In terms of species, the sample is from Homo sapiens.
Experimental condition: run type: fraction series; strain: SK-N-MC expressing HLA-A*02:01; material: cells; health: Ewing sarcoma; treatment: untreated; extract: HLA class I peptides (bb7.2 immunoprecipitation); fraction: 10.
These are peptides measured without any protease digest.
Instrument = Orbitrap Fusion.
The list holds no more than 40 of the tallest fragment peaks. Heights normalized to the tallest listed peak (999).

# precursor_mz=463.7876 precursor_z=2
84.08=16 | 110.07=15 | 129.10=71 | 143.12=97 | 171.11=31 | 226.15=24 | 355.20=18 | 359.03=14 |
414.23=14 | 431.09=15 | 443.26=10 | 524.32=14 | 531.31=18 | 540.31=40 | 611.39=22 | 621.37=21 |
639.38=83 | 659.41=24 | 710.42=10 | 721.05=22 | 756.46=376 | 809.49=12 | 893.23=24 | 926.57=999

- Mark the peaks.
    531.31 y5
  659.41 y6 +K
  756.46 y7 +P
  171.11 b2 +AV
  710.42 b7
  809.49 b8 +V
  143.12 a2
  926.57 parent
  355.20 int(PKE)
  414.23 int(EGKV)
  443.26 int(KEGK)
  540.31 int(PKEGK)
  639.38 int(PKEGKV)

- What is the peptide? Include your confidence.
  AVPKEGKVV 99%

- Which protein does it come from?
  Histone-binding protein RBBP4 (RBBP4, Q09028), residues 209 to 217.